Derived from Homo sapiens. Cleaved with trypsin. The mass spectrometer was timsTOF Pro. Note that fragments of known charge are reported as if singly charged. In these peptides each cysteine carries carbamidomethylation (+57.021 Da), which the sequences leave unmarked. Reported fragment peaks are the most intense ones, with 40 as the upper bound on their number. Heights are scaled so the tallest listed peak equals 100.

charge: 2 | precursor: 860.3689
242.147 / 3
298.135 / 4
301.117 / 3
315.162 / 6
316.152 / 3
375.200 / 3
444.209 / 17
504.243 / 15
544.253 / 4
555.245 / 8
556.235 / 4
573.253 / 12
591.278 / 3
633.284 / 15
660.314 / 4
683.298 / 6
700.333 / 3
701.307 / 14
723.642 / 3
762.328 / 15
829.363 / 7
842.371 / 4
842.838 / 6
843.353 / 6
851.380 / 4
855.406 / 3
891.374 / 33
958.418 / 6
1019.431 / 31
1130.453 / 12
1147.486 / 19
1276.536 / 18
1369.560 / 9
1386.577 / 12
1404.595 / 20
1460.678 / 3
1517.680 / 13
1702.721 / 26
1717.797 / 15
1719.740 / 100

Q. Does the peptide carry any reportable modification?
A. Yes. Reportable: deamidation on N1.

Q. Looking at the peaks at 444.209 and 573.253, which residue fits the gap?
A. Difference 129.044, in line with glutamate (E) (residue mass 129.043).

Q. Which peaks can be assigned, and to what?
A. 375.200 y3+ | 504.243 y4+ | 633.284 y5+ | 762.328 y6+ | 891.374 y7+ | 1019.431 y8+ | 1147.486 y9+ | 1276.536 y10+ | 1404.595 y11+ | 1517.680 y12+ | 316.152 b3+ | 444.209 b4+ | 573.253 b5+ | 701.307 b6+ | 829.363 b7+ | 958.418 b8+ | 1130.453 y9-NH3+ | 1386.577 y11-H2O+ | 298.135 b3-H2O+ | 555.245 b5-H2O+ | 556.235 b5-NH3+ | 683.298 b6-H2O+ | 1719.740 parent+

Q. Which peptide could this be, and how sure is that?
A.
1. N(+0.98)SLQEQQEEEEEAR | almost certain

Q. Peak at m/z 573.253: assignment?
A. What appears at m/z 573.253 is b5+, namely the first 5 residues (NSLQE), charge 1+.

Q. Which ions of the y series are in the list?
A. y3, y4, y5, y6, y7, y8, y9, y10, y11 and y12.

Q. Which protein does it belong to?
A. Myosin-10 (MYH10, P35580), residues 1346 to 1359.

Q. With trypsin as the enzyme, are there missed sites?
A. No site was missed.